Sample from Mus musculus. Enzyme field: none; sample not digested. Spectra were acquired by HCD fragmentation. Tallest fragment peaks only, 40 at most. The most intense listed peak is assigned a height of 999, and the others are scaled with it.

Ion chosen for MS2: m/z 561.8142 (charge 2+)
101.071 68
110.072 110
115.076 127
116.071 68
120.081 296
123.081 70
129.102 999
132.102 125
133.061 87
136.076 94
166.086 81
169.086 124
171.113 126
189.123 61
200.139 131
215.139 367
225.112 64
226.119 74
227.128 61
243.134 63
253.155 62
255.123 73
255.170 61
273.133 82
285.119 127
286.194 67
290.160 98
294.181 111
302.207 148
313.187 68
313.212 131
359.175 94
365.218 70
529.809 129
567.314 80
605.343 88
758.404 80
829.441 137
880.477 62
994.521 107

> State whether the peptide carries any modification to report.
No, none.

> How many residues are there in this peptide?
10 amino acid residues.

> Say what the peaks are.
{"120.081": "F immonium", "166.086": "y1", "226.119": "b2-NH3", "294.181": "y2", "365.218": "y3", "758.404": "b7", "829.441": "b8", "880.477": "y8", "994.521": "y9"}

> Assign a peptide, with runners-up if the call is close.
KNVSSLEAKF
How sure: 0.99

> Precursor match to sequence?
theoretical_mz=561.8113; error=+5.1 ppm.

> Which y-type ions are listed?
y1, y2, y3, y8 and y9.

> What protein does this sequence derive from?
Amphiphysin (Amph, Q7TQF7), residues 207 to 216; the same sequence is also encoded elsewhere (other genes: 1).

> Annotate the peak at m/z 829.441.
The ion observed at m/z 829.441 is b8. It represents the first 8 residues (KNVSSLEA), charge 1+.